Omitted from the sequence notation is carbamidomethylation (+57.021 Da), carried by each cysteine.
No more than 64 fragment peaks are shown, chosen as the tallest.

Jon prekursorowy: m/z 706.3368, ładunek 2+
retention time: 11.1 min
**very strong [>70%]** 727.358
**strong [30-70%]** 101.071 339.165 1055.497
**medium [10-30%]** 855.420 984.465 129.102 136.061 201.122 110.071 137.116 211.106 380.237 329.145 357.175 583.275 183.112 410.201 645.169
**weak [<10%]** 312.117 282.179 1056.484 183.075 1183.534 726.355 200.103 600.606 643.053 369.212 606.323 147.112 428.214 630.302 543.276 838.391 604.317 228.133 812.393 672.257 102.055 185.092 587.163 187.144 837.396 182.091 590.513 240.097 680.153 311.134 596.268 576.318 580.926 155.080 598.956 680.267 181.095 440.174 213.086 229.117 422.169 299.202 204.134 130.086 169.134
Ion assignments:
imm. Q: 101.071
a1: 102.055
int(PS): 185.092
int(QA): 200.103
a2: 201.122
b2-H2O: 211.106
int(VQ): 228.133
b2: 229.117
y2: 282.179
int(QAE-H2O): 311.134
int(QAE): 329.145
b3-H2O: 339.165
b3: 357.175
y3: 369.212
b4-H2O: 410.201
b4: 428.214
y5: 543.276
y11-H2O++: 583.275
y6: 630.302
y7: 727.358
y8-H2O: 837.396
y8-NH3: 838.391
y8: 855.420
y9: 984.465
y10: 1055.497
Top hit: EVQAEQPSSSSPR(+10) (0.99)
Molecular formula: C50[13C]6H92N14[15N]4O24 | Matched intensity: 62% | Cleavages seen: 9 of 12 | Taxon: Homo sapiens | Observed mass: 1410.659 Da | Residues whose order the peaks leave open: E1-V2, P12-R13

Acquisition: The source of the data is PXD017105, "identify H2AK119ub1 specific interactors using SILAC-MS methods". This one is from Homo sapiens. Recorded for this sample: strain: HEK293T; material: nuclear extract pull-down; extract: mononucleosome pull-down, in-gel digest; bait: H2AK119ub1 mononucleosome and unmodified H2A mononucleosome mixed. The peptides come from proteins digested with trypsin. Peptides were fragmented with HCD and the spectra were recorded on Q Exactive.